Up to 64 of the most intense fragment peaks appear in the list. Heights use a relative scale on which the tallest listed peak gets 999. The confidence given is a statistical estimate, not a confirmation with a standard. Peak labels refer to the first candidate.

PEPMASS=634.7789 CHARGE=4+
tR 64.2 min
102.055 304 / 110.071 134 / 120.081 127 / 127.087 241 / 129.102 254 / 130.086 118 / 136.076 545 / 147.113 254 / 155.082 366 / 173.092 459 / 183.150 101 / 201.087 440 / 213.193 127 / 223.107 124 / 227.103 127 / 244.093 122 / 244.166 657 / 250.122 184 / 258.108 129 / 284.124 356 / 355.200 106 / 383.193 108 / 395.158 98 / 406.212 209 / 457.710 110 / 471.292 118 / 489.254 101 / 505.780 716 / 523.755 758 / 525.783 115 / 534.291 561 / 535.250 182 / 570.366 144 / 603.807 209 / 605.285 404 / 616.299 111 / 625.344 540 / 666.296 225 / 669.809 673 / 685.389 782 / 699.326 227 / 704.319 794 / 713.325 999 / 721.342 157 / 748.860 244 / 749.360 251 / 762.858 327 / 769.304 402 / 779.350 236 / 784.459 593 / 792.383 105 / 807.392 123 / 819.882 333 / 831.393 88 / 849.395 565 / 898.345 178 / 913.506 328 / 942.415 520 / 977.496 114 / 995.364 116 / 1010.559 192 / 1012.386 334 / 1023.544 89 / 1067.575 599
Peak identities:
m/z 147.113: y1 +K
m/z 250.122: y2 +C
m/z 406.212: y4 +GV
m/z 535.250: y5 +E
m/z 666.296: y6 +M
m/z 769.304: y7 +C
m/z 898.345: y8 +E
m/z 1012.386: y9 +N
m/z 523.755: b9++
m/z 605.285: b10++ +Y
m/z 669.809: b11++ +E
m/z 713.325: b12++ +S
m/z 762.858: b13++ +V
m/z 819.882: b14++ +N
m/z 129.102: y1-H2O
m/z 130.086: y1-NH3
m/z 995.364: y9-NH3
m/z 704.319: b12-H2O++
m/z 284.124: internal PEG
m/z 102.055: imm(E)
m/z 136.076: imm(Y)
Possible peptides: {"RPEGRTYADYESVNECMEGVCK": "near certain"}
Formula: C104H162N30O38S3 | Theoretical neutral mass: 2535.0828 Da | Error: +1.4 ppm | Intensity explained: 41% | Bonds covered: 12 of 21 | Taxon: Mus musculus | Neutral mass: 2535.086 Da | Order not shown by the fragments: R1-D9, G19-V20
Probably co-isolated: AEGPEVDVNLPK, charge 2, m/z 634.33; its peaks: b2 201.087, y2 244.166, b3 258.108, y4 471.292, y6 685.389, y7 784.459, y9 1010.559, y10 1067.575

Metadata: The sample originates from Mus musculus. Sample details: strain: C57BL/10J; extract: SDS lysate, MED FASP LysC and trypsin digest. The protease here was trypsin. Spectra from Q Exactive HF, fragmentation method HCD.